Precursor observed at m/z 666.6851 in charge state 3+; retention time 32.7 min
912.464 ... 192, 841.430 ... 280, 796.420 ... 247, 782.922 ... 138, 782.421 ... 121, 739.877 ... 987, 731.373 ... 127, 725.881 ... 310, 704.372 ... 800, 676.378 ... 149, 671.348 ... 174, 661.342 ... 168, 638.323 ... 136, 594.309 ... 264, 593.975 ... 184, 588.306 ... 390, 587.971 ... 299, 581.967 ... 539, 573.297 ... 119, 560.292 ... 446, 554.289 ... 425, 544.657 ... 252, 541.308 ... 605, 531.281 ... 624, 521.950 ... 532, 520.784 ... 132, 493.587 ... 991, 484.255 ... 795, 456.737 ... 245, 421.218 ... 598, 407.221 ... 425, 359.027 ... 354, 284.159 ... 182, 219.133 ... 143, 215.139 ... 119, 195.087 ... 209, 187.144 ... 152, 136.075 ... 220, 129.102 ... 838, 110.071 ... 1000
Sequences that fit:
1) ARLAEYHAKATEHLSTLS	0.99
Mods: none
Organism: Homo sapiens
Order not shown by the fragments: A1-E5, A10-E12, S15-T16, L17-S18
Marked peaks: imm H at 110.071 | imm Y at 136.075 | int. TL-CO at 187.144 | int. TL at 215.139 | y2 at 219.133 | b7(2+) at 421.218 | b8(2+) at 456.737 | b9(2+) at 520.784 | b5 at 541.308 | b12(2+) at 671.348 | a6 at 676.378 | b6 at 704.372 | b13(2+) at 739.877 | b14(2+) at 796.420 | b7 at 841.430 | b8 at 912.464

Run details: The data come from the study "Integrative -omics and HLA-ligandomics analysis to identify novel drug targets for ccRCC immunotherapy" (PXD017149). Origin (species): Homo sapiens. Sample details: material: tumor tissue; clinical group: clear cell renal cell carcinoma; extract: HLA class II peptides (Tü39 and L243 immunoprecipitation). Prep note: protease digestion skipped. Measured on LTQ Orbitrap (HCD).